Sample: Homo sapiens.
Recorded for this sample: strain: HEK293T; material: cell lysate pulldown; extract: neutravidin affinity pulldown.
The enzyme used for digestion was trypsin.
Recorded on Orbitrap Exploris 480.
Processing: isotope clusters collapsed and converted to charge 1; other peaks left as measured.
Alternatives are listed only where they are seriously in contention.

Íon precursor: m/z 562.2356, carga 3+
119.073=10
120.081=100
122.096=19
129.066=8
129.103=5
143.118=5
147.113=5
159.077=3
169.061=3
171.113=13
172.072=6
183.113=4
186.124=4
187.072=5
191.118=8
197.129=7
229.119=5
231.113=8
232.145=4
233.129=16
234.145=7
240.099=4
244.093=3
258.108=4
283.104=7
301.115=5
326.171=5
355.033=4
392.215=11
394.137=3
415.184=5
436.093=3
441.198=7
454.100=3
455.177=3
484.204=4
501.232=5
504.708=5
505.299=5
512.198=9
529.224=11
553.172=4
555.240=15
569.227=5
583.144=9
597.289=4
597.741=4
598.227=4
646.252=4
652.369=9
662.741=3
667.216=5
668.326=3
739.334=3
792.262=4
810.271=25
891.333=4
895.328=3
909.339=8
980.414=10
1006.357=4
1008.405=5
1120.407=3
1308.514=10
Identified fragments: y9 (909.34); y2-H2O (159.08); y9-H2O (891.33); b5-H2O(2+) (258.11); b12-H2O(2+) (646.25)
Top candidate: KSDN[+0.9840]SRSSDEDSQATG (confidence 30%); or KSDNSRSSDEDSQATG at M+1 (confidence 20%); or KSDNSRSSDEDSQ[+0.9840]ATG (confidence 5%); or something unlisted (confidence 45%)
The 1 Da shift has two readings: isotope or deamidation.